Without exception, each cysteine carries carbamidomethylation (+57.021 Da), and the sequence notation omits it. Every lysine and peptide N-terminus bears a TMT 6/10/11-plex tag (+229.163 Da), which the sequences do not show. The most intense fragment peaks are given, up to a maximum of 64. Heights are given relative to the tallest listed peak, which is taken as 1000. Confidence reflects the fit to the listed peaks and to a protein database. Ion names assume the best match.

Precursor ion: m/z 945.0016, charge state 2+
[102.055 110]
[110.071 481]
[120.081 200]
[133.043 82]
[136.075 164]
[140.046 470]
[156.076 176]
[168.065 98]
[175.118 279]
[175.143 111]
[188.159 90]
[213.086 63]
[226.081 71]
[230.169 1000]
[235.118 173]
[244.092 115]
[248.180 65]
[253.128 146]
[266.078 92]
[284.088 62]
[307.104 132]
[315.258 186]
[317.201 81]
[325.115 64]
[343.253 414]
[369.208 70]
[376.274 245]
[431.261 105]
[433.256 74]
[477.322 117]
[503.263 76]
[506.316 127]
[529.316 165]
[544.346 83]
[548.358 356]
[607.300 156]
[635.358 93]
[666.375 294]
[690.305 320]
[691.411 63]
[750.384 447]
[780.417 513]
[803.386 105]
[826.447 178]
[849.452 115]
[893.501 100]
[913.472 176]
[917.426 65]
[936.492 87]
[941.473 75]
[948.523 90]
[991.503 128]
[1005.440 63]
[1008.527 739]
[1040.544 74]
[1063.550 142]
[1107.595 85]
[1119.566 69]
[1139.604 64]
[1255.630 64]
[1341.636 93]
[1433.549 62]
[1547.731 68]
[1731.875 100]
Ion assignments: y1+ +K at 376.274, y2+ +T at 477.322, y3+ +A at 548.358, y5+ +YD at 826.447, y6+ +D at 941.473, y7+ +V at 1040.544, y8+ +V at 1139.604, b1+ +L at 343.253, b2+ +Y at 506.316, b3+ +E at 635.358, b4+ +D at 750.384, b5+ +V at 849.452, b6+ +V at 948.523, b7+ +D at 1063.550, b9+ +YD at 1341.636, a1+ at 315.258, prec-NH3++ at 936.492, imm E at 102.055, imm Y at 136.075, whole tag at 230.169
Likeliest peptide: LYEDVVDYDATK
Certainty: very strong
Elemental formula: C80[13C]8H135N15[15N]2O28
Calculated monoisotopic mass: 1887.9872 Da
Precursor mass error: +0.8 ppm
Share of listed intensity explained: 38%
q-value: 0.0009
Measured neutral mass: 1887.989 Da
Order not fixed by the main ion series: Y8-D9

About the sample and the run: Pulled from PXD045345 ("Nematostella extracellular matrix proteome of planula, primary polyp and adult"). Material from Nematostella vectensis was analysed. Sample conditions: material: decellularized mesoglea (extracellular matrix). The sample was digested using trypsin. Mass spectrometer: Q Exactive.